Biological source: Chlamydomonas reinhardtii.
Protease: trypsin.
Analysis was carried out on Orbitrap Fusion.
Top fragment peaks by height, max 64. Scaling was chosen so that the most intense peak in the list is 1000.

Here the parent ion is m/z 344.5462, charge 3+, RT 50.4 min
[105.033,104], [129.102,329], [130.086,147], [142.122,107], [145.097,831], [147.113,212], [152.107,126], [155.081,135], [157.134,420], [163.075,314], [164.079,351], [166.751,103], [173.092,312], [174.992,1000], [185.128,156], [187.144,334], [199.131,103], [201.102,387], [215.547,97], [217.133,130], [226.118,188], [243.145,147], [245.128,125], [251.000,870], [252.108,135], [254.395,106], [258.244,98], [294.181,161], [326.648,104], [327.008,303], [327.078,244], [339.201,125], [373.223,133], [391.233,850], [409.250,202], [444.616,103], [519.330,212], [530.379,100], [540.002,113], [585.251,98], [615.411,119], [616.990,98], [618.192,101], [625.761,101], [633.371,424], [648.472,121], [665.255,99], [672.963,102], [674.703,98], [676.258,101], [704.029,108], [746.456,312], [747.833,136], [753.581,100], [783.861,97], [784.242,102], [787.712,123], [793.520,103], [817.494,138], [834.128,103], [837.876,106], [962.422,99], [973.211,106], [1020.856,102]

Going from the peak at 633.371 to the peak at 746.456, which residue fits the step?
The distance between the peaks is 113.085, which fits the residue mass of leucine or isoleucine (L/I), 113.084.

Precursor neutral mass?
1030.617 Da = 3 × (m/z − 1.00728).

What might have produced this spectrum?
LTALNKPFK
Confidence: confident, 99%

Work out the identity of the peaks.
147.113 -> y1 +K; 294.181 -> y2 +F; 391.233 -> y3 +P; 519.330 -> y4 +K; 633.371 -> y5 +N; 746.456 -> y6 +L; 817.494 -> y7 +A; 409.250 -> y7(2+); 129.102 -> y1-H2O; 130.086 -> y1-NH3; 373.223 -> y3-H2O; 187.144 -> a2

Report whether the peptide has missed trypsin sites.
The peptide contains none.

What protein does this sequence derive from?
Dynein light chain Tctex1 (CHLRE_01g004250v5, O64980), residues 55 to 63.

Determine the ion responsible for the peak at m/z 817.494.
For m/z 817.494, the assignment is y7: the last 7 residues (ALNKPFK), charge 1+.